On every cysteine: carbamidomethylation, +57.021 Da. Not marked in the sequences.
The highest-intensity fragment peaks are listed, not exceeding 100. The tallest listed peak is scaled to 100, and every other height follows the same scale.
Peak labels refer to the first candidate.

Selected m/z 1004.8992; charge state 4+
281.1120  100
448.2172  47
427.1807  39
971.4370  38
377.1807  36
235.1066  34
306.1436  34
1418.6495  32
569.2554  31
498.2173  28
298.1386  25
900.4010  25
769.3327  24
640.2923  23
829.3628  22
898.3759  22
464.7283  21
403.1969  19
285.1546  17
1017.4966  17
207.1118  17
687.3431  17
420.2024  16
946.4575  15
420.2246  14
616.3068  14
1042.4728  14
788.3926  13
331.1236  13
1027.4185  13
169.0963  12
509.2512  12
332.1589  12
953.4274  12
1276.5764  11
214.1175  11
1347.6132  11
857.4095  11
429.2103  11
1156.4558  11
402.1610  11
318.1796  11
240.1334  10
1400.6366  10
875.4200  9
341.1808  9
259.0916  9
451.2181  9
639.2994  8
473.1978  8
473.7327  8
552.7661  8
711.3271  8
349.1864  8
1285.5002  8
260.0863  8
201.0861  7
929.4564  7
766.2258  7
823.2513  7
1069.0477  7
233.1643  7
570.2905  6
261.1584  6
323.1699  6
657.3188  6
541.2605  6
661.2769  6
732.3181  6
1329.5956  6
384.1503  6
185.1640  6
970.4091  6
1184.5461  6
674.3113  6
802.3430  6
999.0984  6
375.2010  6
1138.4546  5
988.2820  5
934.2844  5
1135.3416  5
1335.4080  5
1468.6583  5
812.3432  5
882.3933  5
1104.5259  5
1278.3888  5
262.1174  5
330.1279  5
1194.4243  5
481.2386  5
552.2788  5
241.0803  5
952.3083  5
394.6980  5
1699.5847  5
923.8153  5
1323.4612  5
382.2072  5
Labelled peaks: none made
Peptide matches: none found

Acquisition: The study's record names Saccharomyces cerevisiae and Homo sapiens. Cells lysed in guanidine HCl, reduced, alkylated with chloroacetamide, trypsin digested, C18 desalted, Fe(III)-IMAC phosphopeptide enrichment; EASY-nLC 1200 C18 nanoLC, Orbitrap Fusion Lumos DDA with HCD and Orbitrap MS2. Experimental condition: extract: phosphopeptides (Fe(III)-IMAC enrichment). Which instrument? Orbitrap Fusion Lumos.